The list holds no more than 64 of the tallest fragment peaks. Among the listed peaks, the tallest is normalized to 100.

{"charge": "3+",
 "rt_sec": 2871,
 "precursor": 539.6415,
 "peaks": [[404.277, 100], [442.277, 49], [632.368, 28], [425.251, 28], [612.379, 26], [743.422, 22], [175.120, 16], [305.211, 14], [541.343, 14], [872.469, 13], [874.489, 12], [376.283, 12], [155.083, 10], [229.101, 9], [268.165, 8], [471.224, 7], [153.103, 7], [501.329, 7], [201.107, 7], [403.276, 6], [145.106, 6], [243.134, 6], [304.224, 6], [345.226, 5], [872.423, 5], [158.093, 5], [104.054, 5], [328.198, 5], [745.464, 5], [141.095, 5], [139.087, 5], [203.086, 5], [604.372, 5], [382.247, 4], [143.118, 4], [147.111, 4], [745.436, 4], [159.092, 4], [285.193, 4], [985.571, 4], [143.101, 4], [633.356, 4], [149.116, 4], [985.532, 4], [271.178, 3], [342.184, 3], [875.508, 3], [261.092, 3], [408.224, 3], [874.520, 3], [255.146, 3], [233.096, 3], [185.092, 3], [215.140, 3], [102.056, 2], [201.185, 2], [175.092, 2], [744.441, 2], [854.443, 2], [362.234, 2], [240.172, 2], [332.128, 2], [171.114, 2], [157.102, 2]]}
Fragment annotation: b1 at 404.277 | y4 at 442.277 | b3 at 632.368 | y4-NH3 at 425.251 | y6 at 612.379 | y7 at 743.422 | y1 at 175.120 | whole tag at 305.211 | y5 at 541.343 | y8 at 872.469 | b5 at 874.489 | a1 at 376.283 | internal-PG at 155.083 | internal-PM at 229.101 | internal-AVP at 268.165 | internal-PMLE at 471.224 | b2 at 501.329 | internal-PM-CO at 201.107 | internal-LE at 243.134 | y3 at 345.226 | y1-NH3 at 158.093 | immonium M at 104.054 | y3-NH3 at 328.198 | b4 at 745.464 | internal-MA at 203.086 | a3 at 604.372 | internal-AV-CO at 143.118 | y9 at 985.532 | y5(2+) at 271.178 | internal-PML at 342.184 | internal-EM at 261.092 | internal-EM-CO at 233.096 | internal-LE-CO at 215.140 | y8-H2O at 854.443 | internal-EMA at 332.128 | internal-AV at 171.114
ID: (itraq8)-VPMLEMAVPGLR, 99%
Modified residues: an iTRAQ 8-plex tag on the N-terminus | Calculated monoisotopic mass: 1615.9097 Da | Error: -4.3 ppm | Share of listed intensity explained: 81% | Protein match: Sulfotransferase (SULT1B1, M3W895) | Location: 79-90 | Protein's organism: Felis catus | Precursor neutral mass: 1615.903 Da | Order taken from the database: G10-L11

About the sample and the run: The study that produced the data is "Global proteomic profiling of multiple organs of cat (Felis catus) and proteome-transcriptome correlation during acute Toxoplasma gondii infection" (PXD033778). Sample source (organism): Felis catus. Recorded for this sample: time: 7 days post-infection. Peptides were produced with trypsin as the protease. Tandem mass spectra were obtained on TripleTOF 5600.